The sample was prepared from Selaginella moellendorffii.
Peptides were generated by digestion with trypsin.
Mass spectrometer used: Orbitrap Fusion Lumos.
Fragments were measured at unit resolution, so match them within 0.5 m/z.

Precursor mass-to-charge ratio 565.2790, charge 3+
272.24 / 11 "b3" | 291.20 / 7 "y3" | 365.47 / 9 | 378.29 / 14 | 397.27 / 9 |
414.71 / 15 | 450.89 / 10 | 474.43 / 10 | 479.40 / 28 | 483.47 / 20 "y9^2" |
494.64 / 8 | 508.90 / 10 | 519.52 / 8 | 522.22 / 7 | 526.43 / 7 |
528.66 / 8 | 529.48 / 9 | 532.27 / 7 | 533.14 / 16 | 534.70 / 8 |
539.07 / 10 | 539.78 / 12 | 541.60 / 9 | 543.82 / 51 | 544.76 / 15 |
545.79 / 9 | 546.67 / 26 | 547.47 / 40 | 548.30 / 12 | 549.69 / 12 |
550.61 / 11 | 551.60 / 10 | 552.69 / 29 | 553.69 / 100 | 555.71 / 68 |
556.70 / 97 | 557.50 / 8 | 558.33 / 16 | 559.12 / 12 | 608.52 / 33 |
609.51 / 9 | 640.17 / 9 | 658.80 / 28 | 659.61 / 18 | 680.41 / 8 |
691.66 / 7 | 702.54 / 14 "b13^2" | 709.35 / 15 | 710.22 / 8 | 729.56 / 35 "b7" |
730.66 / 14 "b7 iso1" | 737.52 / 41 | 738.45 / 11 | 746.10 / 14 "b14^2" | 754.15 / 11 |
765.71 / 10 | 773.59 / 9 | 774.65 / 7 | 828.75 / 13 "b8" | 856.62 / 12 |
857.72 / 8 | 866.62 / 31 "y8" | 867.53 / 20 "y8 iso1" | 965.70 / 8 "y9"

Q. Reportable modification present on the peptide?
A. Yes, record oxidation on M12.

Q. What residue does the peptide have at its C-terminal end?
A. Residue: lysine (K).

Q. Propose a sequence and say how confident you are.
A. {"AAEWGLTVKADM[Oxidation]NSGK": "fairly confident"}

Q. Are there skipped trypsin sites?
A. Missed cleavage count: 1; located after K9.

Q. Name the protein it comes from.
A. non-specific serine/threonine protein kinase (PHOT2-1, D8RKK4), residues 80 to 95 (shared; other genes: 1).